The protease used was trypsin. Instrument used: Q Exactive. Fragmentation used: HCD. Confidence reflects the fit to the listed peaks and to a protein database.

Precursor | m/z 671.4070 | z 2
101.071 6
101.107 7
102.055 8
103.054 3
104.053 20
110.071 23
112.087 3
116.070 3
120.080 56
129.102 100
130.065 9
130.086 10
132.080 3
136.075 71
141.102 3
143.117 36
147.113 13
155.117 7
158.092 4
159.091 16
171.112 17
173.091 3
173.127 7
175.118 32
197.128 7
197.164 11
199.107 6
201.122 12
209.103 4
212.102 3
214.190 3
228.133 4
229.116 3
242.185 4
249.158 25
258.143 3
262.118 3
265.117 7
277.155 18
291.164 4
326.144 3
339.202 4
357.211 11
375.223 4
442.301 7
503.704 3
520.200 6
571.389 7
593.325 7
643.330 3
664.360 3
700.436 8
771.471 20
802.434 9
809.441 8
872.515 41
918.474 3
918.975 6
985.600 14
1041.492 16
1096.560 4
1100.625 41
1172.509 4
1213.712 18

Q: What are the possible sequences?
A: KLDITAEILAVR
Match confidence: 99%

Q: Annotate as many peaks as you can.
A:
ion	m/z
y(1)	175.118
y(5)	571.389
y(6)	700.436
y(7)	771.471
y(8)	872.515
y(9)	985.600
y(10)	1100.625
y(11)	1213.712
b(2)	242.185
b(3)	357.211
y(1)-NH3	158.092
b(3)-H2O	339.202
a(1)	101.107
a(2)	214.190
imm(E)	102.055
imm(R-NH3)	112.087

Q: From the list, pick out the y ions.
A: y1, y5, y6, y7, y8, y9, y10 and y11.

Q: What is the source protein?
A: BPI fold-containing family A member 1 (BPIFA1, Q9NP55, Homo sapiens), residues 156 to 167.

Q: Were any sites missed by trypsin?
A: 1 skipped, after K1.

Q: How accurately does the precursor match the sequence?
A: Since the calculated m/z is 671.4087, the error works out to -2.5 ppm.